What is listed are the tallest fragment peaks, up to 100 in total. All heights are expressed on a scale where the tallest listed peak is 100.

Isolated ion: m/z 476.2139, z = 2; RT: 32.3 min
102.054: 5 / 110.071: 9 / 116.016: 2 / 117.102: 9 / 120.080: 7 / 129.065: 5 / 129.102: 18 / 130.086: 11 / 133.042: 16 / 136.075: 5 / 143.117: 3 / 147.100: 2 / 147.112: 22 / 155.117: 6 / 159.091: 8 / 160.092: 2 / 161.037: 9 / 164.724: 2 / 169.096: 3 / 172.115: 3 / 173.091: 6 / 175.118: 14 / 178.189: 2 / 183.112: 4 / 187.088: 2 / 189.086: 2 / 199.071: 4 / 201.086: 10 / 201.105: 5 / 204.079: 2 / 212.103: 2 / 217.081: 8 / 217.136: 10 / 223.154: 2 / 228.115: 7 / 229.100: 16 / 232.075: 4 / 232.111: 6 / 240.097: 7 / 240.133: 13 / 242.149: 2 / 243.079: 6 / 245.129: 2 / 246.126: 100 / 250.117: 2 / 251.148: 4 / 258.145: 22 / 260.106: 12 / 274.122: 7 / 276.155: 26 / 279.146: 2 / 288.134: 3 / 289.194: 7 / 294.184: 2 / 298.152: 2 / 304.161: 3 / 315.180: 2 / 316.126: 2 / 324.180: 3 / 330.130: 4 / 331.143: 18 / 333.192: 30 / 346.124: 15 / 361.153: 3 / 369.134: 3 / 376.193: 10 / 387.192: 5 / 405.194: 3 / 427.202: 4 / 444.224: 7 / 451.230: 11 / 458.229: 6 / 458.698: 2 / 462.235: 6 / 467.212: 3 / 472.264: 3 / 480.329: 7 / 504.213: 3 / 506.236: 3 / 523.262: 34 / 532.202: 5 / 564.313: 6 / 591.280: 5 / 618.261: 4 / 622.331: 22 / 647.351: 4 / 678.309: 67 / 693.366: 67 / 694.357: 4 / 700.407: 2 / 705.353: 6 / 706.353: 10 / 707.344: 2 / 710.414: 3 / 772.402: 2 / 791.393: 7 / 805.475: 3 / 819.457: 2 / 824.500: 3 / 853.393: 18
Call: C(cam)ISEEWK - 99%
Modified residues: carbamidomethylation on C1
Monoisotopic mass: 950.4168 Da
Explained intensity: 40%
Bond coverage: 6 of 6
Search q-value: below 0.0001
Organism: Homo sapiens
Labelled peaks: 246.126 is a2, 678.309 is y5, 333.192 is y2, 147.112 is y1, 331.143 is y5-NH3^2, 129.102 is y1-H2O, 133.042 is a1, 346.124 is internal-SEE, 130.086 is y1-NH3, 159.091 is Imm-W, 444.224 is y3-H2O, 791.393 is y6, 274.122 is b2, 462.235 is y3, 591.280 is y4, 387.192 is y6-H2O^2, 102.054 is Imm-E, 532.202 is internal-SEEW, 361.153 is b3, 467.212 is precursor-H2O^2, 315.180 is y2-H2O

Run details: The sample material stems from Homo sapiens. Experimental condition: material: retinal pigment epithelium, organelle-enriched fraction; clinical group: early AMD (Minnesota Grading System stage 2). Proteins were digested with trypsin. The mass spectrometer used for acquisition was Orbitrap Fusion Lumos.